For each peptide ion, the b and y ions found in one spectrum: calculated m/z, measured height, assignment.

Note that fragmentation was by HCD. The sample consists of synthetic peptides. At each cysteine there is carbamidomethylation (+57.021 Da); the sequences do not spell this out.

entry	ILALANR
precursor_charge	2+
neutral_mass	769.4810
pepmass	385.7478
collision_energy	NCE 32
175.119;93 y1,227.175;176 b2,237.145;6 y4^2,
272.664;2 y5^2,289.162;23 y2,298.213;41 b3,
360.199;122 y3,411.297;1 b4,473.283;198 y4,
544.320;1000 y5,657.404;244 y6
$$$$

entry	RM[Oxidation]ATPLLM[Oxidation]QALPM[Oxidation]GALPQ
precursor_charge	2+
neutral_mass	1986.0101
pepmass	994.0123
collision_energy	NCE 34
147.076;188 y1,244.129;1000 y2,357.213;64 y3,
476.229;59 b4,537.775;36 b9^2,573.294;113 b10^2,
629.836;21 b11^2,686.365;34 b6,729.360;100 y7,
799.449;56 b7,946.485;34 b8,1145.581;53 b10,
1258.665;248 b11,1743.895;28 b16
$$$$

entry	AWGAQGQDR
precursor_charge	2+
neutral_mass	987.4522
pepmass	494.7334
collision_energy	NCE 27
175.119;36 y1,258.124;267 b2,290.146;14 y2,
302.146;11 y5^2,315.145;102 b3,337.664;5 y6^2,
366.175;6 y7^2,386.182;31 b4,418.204;11 y3,
459.215;93 y8^2,475.226;158 y4,514.241;8 b5,
571.262;2 b6,603.284;145 y5,674.322;100 y6,
731.343;1000 y7,917.422;6 y8
$$$$

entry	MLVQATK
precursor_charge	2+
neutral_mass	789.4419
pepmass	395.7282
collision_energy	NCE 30
147.113;101 y1,245.132;269 b2,248.160;195 y2,
273.666;14 y5^2,319.198;342 y3,330.208;5 y6^2,
344.200;19 b3,447.256;244 y4,546.325;1000 y5,
659.409;583 y6
$$$$

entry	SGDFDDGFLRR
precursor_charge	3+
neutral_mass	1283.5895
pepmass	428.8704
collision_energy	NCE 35
145.061;295 b2,175.119;417 y1,260.088;120 b3,
324.701;1000 y5^2,382.214;480 y6^2,439.728;236 y7^2,
513.262;523 y8^2,570.775;301 y9^2,599.286;366 y10^2,
648.394;35 y5
$$$$

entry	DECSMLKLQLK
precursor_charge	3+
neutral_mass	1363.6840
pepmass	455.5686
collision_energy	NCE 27
147.113;95 y1,245.077;165 b2,251.173;8 y4^2,
260.197;71 y2,315.221;54 y5^2,371.763;100 y6^2,
388.255;14 y3,405.107;15 b3,480.799;390 y8^2,
501.340;115 y4,560.815;1000 y9^2,625.336;87 y10^2,
629.434;108 y5,742.519;79 y6,873.559;44 y7,
960.591;30 y8
$$$$

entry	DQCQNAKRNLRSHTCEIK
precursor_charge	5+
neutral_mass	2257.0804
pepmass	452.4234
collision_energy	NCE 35
147.113;1000 y1,244.093;282 b2,260.197;854 y2,
325.663;183 y5^2,389.239;52 y3,394.192;32 y6^2,
404.123;19 b3,437.708;37 y7^2,471.918;69 y11^3,
491.244;49 b12^3,514.616;98 y12^3,536.931;65 b13^3,
538.295;179 y13^3,549.270;243 y4,576.309;585 y14^3,
618.995;288 y15^3,629.322;55 y10^2,650.318;105 y5,
787.377;30 y6
$$$$